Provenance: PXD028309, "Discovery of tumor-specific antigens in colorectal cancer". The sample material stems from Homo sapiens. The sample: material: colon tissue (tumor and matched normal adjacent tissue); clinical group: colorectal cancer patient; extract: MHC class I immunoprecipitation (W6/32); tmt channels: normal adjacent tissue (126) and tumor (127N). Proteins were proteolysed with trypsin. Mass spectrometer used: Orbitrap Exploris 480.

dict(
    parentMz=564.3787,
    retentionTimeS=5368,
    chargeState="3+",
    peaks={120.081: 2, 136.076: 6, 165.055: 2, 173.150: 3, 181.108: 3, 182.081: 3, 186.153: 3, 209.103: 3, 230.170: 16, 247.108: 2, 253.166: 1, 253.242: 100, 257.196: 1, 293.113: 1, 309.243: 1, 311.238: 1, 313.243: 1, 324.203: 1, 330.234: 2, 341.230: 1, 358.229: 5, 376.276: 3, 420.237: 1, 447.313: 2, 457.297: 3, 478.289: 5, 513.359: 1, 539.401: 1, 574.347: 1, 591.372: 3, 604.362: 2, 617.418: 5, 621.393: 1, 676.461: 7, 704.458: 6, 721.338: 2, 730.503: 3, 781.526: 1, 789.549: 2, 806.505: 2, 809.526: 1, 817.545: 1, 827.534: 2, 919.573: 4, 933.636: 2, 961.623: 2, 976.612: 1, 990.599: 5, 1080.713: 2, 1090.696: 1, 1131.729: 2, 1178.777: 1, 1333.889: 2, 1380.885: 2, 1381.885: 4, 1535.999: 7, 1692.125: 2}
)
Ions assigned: 120.081: immonium F, 230.170: whole tag, 330.234: a1, 358.229: b1, 376.276: y1, 447.313: y2, 457.297: b2, 604.362: b3, 617.418: y4, 730.503: y5, 961.623: b4, 1131.729: b6, 1333.889: y8
Potential peptides: {"[TMT6plex]-QVFK[TMT6plex]LGLAK[TMT6plex]": "fairly high"}
Mods: a TMT 6/10/11-plex tag on the N-terminus, a TMT 6/10/11-plex tag on K4 and a TMT 6/10/11-plex tag on K9 | Calculated mass: 1690.1114 Da | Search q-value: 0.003 | From protein: Small ribosomal subunit protein uS4 (RPS9, P46781) | Organism: Homo sapiens | Neutral mass: 1690.114 Da | Cleavage: one end was not made by the enzyme | Order not shown by the fragments: none